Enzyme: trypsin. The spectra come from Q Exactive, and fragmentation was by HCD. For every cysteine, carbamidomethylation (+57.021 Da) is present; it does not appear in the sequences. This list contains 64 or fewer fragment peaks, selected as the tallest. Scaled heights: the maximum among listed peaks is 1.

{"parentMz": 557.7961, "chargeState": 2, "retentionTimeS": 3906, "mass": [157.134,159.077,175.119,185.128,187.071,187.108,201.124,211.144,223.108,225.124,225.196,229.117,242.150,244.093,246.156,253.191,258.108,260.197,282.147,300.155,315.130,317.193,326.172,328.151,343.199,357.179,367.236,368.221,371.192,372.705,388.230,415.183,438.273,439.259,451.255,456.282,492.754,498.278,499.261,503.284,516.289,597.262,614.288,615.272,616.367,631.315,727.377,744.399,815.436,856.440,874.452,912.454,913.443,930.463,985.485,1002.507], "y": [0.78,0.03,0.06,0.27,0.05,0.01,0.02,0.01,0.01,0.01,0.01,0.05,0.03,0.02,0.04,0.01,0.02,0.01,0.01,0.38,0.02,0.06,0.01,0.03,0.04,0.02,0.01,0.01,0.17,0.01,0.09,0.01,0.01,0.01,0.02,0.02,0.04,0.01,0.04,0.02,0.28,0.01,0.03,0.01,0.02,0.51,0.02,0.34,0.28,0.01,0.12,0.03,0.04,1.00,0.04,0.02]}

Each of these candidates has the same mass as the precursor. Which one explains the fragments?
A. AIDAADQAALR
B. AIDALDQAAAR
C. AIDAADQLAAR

Answer B: AIDALDQAAAR. The counts of b and y ions that match are 8 for A, 13 for B and 10 for C.

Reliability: confident, 99%
Fragment assignments: y9 at 930.46; a2 at 157.13; y6 at 631.32; b3 at 300.16; y7 at 744.40; y8 at 815.44; y5 at 516.29; b2 at 185.13; b4 at 371.19; y4 at 388.23; y3 at 317.19; y1 at 175.12; int ID at 229.12; int DA at 187.07; y2 at 246.16; y5-NH3 at 499.26; a4 at 343.20; y9-NH3 at 913.44; y6-NH3 at 614.29; int DA-CO at 159.08; y9-H2O at 912.45; int DQ at 244.09; int LDQ at 357.18; int ID-CO at 201.12; int DQA at 315.13; b3-H2O at 282.15; int DALD at 415.18; y7 2+ at 372.71